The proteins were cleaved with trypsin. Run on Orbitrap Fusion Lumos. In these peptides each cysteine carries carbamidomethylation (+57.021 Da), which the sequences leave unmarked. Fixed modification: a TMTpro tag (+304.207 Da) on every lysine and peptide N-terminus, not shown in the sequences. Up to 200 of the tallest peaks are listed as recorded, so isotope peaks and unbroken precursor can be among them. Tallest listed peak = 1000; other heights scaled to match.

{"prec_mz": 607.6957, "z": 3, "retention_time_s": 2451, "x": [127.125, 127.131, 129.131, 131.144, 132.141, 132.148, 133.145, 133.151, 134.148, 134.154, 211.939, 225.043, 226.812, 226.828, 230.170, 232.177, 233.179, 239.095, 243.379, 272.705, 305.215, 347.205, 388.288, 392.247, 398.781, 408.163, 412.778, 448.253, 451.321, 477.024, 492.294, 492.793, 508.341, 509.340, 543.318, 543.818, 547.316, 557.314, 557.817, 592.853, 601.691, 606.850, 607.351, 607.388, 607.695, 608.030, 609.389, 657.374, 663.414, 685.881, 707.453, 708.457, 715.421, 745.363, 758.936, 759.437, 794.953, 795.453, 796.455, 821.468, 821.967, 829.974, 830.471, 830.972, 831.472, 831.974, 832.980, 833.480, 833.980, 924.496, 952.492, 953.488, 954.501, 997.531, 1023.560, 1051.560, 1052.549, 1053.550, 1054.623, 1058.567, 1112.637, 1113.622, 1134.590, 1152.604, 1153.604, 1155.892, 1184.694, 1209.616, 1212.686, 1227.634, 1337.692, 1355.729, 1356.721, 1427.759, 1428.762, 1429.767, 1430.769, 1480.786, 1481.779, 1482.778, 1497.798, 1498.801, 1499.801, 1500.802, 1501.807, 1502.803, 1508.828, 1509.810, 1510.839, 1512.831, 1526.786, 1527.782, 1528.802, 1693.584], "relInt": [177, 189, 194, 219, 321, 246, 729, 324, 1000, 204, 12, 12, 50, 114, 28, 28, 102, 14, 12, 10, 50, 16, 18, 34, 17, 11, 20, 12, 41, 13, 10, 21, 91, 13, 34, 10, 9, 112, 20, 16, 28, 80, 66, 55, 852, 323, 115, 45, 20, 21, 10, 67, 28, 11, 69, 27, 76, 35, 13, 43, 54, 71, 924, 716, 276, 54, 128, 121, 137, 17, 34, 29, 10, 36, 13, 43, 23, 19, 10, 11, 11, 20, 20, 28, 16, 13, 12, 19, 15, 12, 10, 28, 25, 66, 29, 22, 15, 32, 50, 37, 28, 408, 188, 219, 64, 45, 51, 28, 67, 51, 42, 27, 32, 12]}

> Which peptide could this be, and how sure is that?
SKCEVTGK (99%)

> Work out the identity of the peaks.
127.125	reporter ion
127.131	reporter ion
129.131	reporter ion
131.144	reporter ion
132.141	reporter ion
132.148	reporter ion
133.145	reporter ion
133.151	reporter ion
134.148	reporter ion
134.154	reporter ion
305.215	intact tag
392.247	b1
412.778	b2 2+
451.321	y1
492.793	b3 2+
508.341	y2
509.340	y2 M+1
557.314	b4 2+
557.817	b4 2+ M+1
601.691	p-H2O 3+
607.695	p 3+
608.030	p 3+ M+1
609.389	y3
657.374	b6 2+
685.881	b7 2+
708.457	y4
715.421	y7 2+
997.531	y6
1113.622	b4
1184.694	a5
1212.686	b5

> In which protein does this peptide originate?
Large ribosomal subunit protein bL28 (rpmB, A0A1Z3NAV2), residues 2 to 9.